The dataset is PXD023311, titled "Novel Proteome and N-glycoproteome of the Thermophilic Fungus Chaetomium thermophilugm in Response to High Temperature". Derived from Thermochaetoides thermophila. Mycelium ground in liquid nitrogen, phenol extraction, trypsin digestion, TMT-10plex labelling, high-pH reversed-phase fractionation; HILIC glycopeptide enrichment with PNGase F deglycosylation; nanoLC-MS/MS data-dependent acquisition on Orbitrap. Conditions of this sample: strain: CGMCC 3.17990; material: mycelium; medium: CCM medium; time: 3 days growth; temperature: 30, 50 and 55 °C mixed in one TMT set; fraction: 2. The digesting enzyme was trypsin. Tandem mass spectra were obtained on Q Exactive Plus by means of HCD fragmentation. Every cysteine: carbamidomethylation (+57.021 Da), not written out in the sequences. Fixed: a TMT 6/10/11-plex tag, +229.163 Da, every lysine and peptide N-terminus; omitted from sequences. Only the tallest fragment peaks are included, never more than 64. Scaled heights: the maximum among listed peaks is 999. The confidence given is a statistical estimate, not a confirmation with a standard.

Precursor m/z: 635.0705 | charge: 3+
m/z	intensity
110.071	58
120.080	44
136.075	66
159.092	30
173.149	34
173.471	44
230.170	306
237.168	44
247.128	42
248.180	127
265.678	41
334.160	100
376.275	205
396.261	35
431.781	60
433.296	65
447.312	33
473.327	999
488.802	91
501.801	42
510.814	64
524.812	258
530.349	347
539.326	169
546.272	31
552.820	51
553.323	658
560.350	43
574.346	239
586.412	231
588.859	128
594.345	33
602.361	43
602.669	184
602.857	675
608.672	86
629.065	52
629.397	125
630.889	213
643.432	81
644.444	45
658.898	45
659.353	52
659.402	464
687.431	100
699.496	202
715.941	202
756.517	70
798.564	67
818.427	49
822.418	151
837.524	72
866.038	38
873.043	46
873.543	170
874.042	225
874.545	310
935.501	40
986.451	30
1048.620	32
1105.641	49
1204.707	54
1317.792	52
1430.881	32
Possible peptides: unidentified
Measured neutral mass: 1902.190 Da